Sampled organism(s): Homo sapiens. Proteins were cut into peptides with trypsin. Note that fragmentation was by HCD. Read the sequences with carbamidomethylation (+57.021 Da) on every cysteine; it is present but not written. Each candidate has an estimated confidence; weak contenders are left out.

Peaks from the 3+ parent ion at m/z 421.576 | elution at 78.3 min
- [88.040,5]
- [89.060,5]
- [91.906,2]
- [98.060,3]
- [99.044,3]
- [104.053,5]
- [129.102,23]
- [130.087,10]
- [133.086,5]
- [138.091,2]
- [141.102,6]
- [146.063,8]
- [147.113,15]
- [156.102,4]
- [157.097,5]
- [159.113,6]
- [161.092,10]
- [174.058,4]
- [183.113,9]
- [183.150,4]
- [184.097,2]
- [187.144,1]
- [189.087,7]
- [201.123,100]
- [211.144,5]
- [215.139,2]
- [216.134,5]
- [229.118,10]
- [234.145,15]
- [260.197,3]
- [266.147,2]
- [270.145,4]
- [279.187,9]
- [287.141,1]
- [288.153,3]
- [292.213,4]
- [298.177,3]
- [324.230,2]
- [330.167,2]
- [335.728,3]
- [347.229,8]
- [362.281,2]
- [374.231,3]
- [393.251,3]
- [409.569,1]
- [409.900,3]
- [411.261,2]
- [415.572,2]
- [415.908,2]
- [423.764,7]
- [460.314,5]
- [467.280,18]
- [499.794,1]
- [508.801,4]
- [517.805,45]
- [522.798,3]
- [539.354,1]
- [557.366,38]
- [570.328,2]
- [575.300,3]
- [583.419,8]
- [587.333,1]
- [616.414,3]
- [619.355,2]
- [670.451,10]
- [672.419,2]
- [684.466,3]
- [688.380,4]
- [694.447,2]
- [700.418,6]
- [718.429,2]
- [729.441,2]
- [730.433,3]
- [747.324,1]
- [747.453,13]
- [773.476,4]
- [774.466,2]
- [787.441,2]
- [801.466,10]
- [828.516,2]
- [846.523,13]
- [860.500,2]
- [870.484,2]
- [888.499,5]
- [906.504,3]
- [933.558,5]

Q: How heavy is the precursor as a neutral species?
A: By the relation M = (m/z − 1.00728) × 3, M is 1261.706 Da.

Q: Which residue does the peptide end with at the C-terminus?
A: K, lysine.

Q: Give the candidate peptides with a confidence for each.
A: DLTSVMRLLSK
Estimated confidence: secure

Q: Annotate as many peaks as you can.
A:
88.040 a1
104.053 imm. M
129.102 y1-H2O
130.087 y1-NH3
147.113 y1
161.092 int. TS-CO
187.144 int. LT-CO
189.087 int. TS
201.123 a2
215.139 int. LT
216.134 y2-H2O
229.118 b2
234.145 y2
270.145 int. TSV-H2O
288.153 int. TSV
330.167 b3
347.229 y3
374.231 y6^2+
415.572 precursor-H2O^3+
415.908 precursor-H2O^3+ M+1
423.764 y7^2+
460.314 y4
467.280 y8^2+
508.801 y9-H2O^2+
517.805 y9^2+
616.414 y5
729.441 y6-H2O
730.433 y6-NH3
747.453 y6
828.516 y7-H2O
846.523 y7
933.558 y8

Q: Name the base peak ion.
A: mz=201.123; ion=a2; description=the first 2 residues (DL), charge 1+, minus CO

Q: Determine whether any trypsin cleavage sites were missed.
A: No cut occurred after R7, so the count is 1.